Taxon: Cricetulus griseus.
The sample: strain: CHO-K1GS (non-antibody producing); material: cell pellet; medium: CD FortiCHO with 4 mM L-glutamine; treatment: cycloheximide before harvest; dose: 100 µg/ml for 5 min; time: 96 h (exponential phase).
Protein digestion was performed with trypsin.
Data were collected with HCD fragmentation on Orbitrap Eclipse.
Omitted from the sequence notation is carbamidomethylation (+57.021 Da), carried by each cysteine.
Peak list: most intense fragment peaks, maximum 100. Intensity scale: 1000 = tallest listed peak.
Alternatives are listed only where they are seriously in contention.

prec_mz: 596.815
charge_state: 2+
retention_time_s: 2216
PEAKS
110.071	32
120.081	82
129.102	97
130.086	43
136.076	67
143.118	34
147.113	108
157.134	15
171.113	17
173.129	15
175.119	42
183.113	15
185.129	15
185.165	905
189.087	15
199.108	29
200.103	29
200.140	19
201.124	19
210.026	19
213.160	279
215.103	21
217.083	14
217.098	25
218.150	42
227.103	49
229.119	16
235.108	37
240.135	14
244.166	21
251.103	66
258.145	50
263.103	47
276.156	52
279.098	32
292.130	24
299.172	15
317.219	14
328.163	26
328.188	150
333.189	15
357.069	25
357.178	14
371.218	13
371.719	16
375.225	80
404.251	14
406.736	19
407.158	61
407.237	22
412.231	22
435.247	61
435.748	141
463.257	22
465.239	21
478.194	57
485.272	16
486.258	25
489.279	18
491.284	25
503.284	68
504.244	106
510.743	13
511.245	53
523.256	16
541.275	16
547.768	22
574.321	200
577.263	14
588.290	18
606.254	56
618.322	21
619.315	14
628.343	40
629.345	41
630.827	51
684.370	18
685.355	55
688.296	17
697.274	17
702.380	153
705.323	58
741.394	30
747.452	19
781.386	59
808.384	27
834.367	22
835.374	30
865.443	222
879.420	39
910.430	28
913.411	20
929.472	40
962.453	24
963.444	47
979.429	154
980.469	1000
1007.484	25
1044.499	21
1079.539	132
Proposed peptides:
#1 LVDYQAQVEK (99%)
Modified residues: none; Elemental formula: C53H85N13O18; Calculated mass: 1191.6136 Da; Matched intensity: 66%; Backbone bonds with an ion: 9 of 9; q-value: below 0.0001; Measured neutral mass: 1191.615 Da; Order not shown by the fragments: none
Fragment matches:
129.102: y1-H2O
130.086: y1-NH3
136.076: imm. Y
147.113: y1
185.165: a2
200.103: int. QA
201.124: int. VE-CO
213.160: b2
215.103: int. VD
229.119: int. VE
251.103: int. DY-CO
258.145: y2-H2O
276.156: y2
279.098: int. DY
292.130: int. YQ
299.172: int. AQV
328.163: int. QAQ
328.188: b3
357.178: int. QVE
375.225: y3
407.158: int. DYQ
478.194: int. DYQA
485.272: y4-H2O
486.258: y4-NH3
503.284: y4
574.321: y5
619.315: b5
684.370: y6-H2O
685.355: y6-NH3
702.380: y6
865.443: y7
962.453: y8-H2O
963.444: y8-NH3
980.469: y8
1079.539: y9